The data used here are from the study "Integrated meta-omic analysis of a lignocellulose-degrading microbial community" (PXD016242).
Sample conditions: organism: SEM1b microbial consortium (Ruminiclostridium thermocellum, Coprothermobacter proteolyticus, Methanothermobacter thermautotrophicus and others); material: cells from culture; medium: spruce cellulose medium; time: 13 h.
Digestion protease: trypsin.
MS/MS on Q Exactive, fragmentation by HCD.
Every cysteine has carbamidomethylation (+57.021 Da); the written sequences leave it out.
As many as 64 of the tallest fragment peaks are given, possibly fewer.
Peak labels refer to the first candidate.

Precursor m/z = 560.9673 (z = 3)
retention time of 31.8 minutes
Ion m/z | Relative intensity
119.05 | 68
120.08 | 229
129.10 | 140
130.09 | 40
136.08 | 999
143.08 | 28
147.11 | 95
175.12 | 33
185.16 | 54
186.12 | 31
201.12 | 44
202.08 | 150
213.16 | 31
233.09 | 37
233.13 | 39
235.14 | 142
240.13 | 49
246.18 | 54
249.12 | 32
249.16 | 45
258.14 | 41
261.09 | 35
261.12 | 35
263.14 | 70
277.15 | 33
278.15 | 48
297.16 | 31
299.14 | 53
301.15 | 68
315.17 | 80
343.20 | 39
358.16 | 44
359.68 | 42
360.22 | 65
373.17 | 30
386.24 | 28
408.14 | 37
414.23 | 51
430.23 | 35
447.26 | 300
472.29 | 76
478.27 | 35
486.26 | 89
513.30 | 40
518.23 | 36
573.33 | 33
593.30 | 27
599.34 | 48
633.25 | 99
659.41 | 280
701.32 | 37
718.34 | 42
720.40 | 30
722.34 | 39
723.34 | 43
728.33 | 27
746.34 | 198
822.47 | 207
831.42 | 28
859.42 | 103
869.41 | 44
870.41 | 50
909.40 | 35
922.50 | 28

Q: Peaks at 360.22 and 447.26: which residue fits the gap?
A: Gap: 87.04 | Match: serine (S) | Residue mass: 87.03

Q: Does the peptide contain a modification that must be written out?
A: No, none to report.

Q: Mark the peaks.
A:
147.11  y1 +K
246.18  y2 +V
360.22  y3 +N
447.26  y4 +S
659.41  y6 +VI
822.47  y7 +Y
261.09  b2 +ME
518.23  b4 +KE
633.25  b5 +D
746.34  b6 +I
859.42  b7 +L
129.10  y1-H2O
130.09  y1-NH3
343.20  y3-NH3
430.23  y4-NH3
573.33  y10-H2O^2
728.33  b6-H2O
233.09  a2
718.34  a6
831.42  a7
185.16  internal-VI-CO
201.12  internal-IS
202.08  internal-SN
213.16  internal-VI
235.14  internal-YV-CO
240.13  internal-EK-H2O
249.16  internal-LY-CO
258.14  internal-EK
263.14  internal-YV
277.15  internal-LY
297.16  internal-ISN-H2O
301.15  internal-SNV
315.17  internal-ISN
358.16  internal-EDI
373.17  internal-KED
414.23  internal-VISN
486.26  internal-KEDI
136.08  immonium Y

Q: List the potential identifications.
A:
* MEKEDILYVISNVK	very strong, 99%
Looks chimeric with: AAYEDPYFEDSLMK, 3+, precursor 560.25. Ions: b2 143.08, y2 278.15, y4 478.27, y5 593.30, y6 722.34, y7 869.41